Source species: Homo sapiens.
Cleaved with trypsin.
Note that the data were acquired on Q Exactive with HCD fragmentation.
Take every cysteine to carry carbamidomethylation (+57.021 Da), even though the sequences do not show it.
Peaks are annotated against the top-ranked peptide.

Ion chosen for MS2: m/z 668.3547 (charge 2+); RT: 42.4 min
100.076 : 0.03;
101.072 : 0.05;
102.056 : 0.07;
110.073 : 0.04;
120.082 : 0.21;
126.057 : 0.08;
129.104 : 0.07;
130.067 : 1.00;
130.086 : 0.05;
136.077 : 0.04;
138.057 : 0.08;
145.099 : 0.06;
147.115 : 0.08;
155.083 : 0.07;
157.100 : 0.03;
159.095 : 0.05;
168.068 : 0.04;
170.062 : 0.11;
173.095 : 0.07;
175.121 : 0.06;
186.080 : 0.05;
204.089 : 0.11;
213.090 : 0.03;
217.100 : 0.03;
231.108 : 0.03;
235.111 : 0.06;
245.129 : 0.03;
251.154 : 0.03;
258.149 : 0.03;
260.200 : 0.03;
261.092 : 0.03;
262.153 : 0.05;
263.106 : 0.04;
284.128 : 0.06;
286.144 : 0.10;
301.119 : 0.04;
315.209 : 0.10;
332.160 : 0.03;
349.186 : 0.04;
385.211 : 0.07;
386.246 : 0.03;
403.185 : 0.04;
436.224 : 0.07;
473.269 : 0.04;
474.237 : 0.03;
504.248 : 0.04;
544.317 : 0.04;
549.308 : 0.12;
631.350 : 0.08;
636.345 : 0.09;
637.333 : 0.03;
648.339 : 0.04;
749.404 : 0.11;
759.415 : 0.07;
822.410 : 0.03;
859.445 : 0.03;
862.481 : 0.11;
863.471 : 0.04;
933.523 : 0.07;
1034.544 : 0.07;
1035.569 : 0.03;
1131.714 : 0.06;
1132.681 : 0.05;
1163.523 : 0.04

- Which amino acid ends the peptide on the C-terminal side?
  Residue: lysine (K).

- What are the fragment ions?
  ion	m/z
y(1)+	147.115
y(5)+	648.339
y(6)+	749.404
y(7)+	862.481
y(8)+	933.523
y(9)+	1034.544
b(2)+	173.095
b(4)+	403.185
y(1)-H2O+	129.104
y(1)-NH3+	130.086
y(2)-H2O+	258.149
b(2)-H2O+	155.083
b(3)-H2O+	284.128
a(2)+	145.099
imm E	102.056

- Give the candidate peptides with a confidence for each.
  1) ATETALTCLVEK (confident)